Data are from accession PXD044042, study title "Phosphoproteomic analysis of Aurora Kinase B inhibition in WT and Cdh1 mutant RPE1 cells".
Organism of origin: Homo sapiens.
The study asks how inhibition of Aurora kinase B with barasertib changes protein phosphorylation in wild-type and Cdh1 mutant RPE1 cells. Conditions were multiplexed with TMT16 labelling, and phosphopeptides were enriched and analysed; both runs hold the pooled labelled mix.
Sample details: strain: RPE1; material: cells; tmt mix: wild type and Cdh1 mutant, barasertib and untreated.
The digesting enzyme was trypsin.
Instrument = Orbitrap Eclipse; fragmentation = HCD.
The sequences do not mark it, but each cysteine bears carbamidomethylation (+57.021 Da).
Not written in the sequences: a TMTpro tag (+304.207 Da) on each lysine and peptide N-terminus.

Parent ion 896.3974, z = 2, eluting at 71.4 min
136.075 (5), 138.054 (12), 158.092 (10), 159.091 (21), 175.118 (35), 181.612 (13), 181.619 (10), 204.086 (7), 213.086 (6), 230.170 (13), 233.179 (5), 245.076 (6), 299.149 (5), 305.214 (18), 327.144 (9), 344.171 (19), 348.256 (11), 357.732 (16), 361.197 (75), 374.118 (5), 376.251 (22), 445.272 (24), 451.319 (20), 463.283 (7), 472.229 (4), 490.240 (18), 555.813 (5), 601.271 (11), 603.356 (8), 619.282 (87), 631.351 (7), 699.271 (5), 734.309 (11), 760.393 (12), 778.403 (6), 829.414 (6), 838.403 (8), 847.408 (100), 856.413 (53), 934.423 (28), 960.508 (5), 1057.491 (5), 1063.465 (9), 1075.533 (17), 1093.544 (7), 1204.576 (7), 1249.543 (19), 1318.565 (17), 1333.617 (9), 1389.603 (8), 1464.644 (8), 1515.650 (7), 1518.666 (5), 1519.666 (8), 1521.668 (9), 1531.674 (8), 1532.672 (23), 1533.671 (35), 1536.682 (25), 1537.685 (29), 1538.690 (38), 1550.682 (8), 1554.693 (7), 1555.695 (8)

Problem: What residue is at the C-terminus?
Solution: R = arginine.

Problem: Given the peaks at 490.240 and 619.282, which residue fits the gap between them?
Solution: The spacing comes out at 129.042. That corresponds to glutamate (E), residue mass 129.043.

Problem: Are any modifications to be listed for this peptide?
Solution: Yes: phosphorylation on S2.

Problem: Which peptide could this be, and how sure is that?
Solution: AS[Phospho]WESLDEEWR
Confidence: near certain, 99%

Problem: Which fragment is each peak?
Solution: 175.118 is y1, 361.197 is y2, 490.240 is y3, 619.282 is y4, 734.309 is y5, 934.423 is y7, 1063.465 is y8, 1249.543 is y9, 376.251 is b1, 158.092 is y1-NH3, 344.171 is y2-NH3, 472.229 is y3-H2O, 601.271 is y4-H2O, 1318.565 is y10-H3PO4, 445.272 is b2-H3PO4, 631.351 is b3-H3PO4, 760.393 is b4-H3PO4, 960.508 is b6-H3PO4, 1075.533 is b7-H3PO4, 1204.576 is b8-H3PO4, 1333.617 is b9-H3PO4, 348.256 is a1, 245.076 is internal DE, 374.118 is internal DEE, 159.091 is immonium W, 305.214 is tag ion

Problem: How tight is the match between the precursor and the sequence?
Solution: The m/z calculates to 896.3991, so the error is -1.9 ppm.

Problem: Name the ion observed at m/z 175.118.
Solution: The identity of the m/z 175.118 peak is y1: the last residue (R), charge 1+.